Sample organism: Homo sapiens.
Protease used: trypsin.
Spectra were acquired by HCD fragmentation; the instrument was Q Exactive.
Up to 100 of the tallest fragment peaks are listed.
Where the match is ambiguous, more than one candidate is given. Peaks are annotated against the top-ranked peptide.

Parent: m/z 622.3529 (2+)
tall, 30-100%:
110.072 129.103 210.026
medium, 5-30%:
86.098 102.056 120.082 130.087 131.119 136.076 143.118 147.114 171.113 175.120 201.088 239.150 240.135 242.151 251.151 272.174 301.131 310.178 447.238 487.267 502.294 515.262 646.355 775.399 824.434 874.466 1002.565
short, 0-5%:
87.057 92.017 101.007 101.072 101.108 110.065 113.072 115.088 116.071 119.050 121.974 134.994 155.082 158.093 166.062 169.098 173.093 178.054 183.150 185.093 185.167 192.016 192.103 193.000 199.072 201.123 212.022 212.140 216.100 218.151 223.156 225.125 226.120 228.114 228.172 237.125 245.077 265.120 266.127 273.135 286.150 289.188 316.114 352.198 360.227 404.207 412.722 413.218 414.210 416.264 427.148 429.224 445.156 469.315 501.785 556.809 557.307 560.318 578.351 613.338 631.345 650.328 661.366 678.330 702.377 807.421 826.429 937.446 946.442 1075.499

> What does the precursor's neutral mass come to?
1242.691 Da [(m/z − 1.00728) × 2].

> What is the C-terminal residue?
R, that is, arginine.

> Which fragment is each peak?
y1 +R	175.120
y3 +IQ	416.264
y5 +TE	646.355
y6 +E	775.399
y7 +V	874.466
y8 +K	1002.565
y8++	501.785
b2 +LQ	242.151
b4 +KV	469.315
y1-NH3	158.093
y2-NH3	286.150
y7-NH3++	429.224
y9-H2O++	556.809
y9-NH3++	557.307
b2-NH3	225.125
immonium L/I	86.098
immonium Q	101.072
immonium K	101.108
immonium E	102.056

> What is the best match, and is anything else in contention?
LQKVETEIQR (prob. 99%)

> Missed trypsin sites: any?
Count: 1. Location: after K3.